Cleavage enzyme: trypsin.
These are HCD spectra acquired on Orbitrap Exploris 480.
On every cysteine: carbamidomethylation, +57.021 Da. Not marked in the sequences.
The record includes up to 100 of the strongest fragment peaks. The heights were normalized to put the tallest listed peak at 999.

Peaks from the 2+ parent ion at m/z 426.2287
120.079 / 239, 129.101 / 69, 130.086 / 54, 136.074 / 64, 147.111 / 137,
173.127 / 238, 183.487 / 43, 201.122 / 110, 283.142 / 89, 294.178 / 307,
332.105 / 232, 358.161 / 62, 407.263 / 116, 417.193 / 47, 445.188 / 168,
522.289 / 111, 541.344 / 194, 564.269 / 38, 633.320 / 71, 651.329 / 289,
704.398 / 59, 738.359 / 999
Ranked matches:
1) LSEDLFK, probability 0.99
Molecular formula: C39H62N8O13
Calculated monoisotopic mass: 850.4436 Da
Share of listed intensity explained: 85%
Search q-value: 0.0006
From protein: RNA polymerase-associated protein RTF1 homolog (RTF1, Q92541)
Protein positions: 654-660
Order not shown by the fragments: none
What each peak is: {"Imm-F": 120.079, "y1-H2O": 129.101, "y1-NH3": 130.086, "y1": 147.111, "a2": 173.127, "b2": 201.122, "y2": 294.178, "internal SED": 332.105, "y3": 407.263, "a4": 417.193, "b4": 445.188, "y4": 522.289, "y5-H2O": 633.320, "y5": 651.329, "y6": 738.359}